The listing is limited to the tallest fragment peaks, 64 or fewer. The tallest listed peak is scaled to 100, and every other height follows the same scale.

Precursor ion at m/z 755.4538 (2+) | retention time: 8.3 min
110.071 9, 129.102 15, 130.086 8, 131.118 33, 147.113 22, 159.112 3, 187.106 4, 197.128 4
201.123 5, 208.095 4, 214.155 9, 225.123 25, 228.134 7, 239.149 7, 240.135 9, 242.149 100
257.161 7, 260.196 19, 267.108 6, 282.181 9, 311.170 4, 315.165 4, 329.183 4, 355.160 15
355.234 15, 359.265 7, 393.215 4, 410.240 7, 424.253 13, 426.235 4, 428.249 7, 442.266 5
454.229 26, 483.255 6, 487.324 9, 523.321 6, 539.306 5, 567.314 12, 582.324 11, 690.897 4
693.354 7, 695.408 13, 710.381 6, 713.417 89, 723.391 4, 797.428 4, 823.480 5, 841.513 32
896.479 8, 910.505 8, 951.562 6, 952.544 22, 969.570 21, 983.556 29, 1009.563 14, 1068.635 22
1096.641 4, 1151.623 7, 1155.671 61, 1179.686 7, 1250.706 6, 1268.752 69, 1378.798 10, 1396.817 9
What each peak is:
242.149: b2
713.417: y6
1268.752: y11
1155.671: y10
841.513: y7
454.229: int PEQV
225.123: b2-NH3
952.544: y8-NH3
147.113: y1
1068.635: y9
969.570: y8
260.196: y2
355.234: b3
129.102: y1-H2O
355.160: int PEQ
424.253: b4-H2O
695.408: y6-H2O
567.314: b10-H2O^2+
1378.798: y12-H2O
1396.817: y12
214.155: a2
487.324: y4
130.086: y1-NH3
257.161: int QK
428.249: int QLSV
228.134: int VQ
359.265: y3
951.562: y8-H2O
1250.706: b11
523.321: b5-H2O
483.255: int QKPE
201.123: int LS
442.266: b4
315.165: int SVQ
329.183: int QLS
311.170: int QLS-H2O
187.106: int SV
159.112: int SV-CO
Possible identities:
1) LQLSVQKPEQVIK (confidence 99%)
PTMs: none | Theoretical neutral mass: 1508.8926 Da | Observed mass: 1508.893 Da

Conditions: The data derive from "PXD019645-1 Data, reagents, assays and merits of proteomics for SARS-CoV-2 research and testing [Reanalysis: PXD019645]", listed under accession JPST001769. Digestion: trypsin. Measurements were performed with Orbitrap Fusion Lumos as the instrument.